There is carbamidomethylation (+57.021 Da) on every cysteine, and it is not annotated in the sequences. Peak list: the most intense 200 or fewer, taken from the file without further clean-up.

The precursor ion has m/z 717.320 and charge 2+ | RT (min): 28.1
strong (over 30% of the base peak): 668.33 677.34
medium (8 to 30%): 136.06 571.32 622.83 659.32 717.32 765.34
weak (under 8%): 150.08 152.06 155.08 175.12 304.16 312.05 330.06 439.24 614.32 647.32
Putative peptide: PGGARPCS[+79.9663]PGLER, fairly high
Elemental formula: C55H93N20O21PS | Matched intensity: 60% | From protein: Inositol-trisphosphate 3-kinase A (ITPKA, P23677) | Position in protein: 13-25 | Species: Homo sapiens | Precursor neutral mass: 1432.625 Da
Explained peaks: 155.08 = b(2), 175.12 = y(1), 304.16 = y(2), 439.24 = b(5), 571.32 = y(5), 668.33 = p-H3PO4 2+, 717.32 = p 2+, 765.34 = b(8)-H3PO4

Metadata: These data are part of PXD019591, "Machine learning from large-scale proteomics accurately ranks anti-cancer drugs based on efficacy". Sample source (organism): Homo sapiens. Digest: trypsin. Recorded on Q Exactive Plus.